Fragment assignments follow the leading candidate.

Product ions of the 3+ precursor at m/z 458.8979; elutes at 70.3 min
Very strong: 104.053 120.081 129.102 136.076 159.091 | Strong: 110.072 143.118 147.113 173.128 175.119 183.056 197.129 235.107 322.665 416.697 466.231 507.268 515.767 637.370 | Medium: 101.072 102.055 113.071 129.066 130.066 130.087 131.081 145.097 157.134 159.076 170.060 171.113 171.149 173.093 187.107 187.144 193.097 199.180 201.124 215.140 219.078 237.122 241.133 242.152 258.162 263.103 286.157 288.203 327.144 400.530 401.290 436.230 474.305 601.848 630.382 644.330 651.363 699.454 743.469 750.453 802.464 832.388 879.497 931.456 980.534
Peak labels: 159.091 Imm-W | 120.081 Imm-F | 104.053 Imm-M | 466.231 y8^2+ | 110.072 Imm-H | 515.767 y9^2+ | 175.119 y1 | 322.665 y5^2+ | 416.697 y7^2+ | 507.268 y4 | 832.388 y7 | 131.081 a2 | 644.330 y5 | 159.076 b2 | 931.456 y8 | 436.230 y3 | 327.144 b3-H2O
Putative IDs:
#1 GTWVVGMHAFNR, 0.99
Precursor mass error: +4.1 ppm; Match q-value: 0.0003; Measured neutral mass: 1373.672 Da

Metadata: Protein cleavage by trypsin.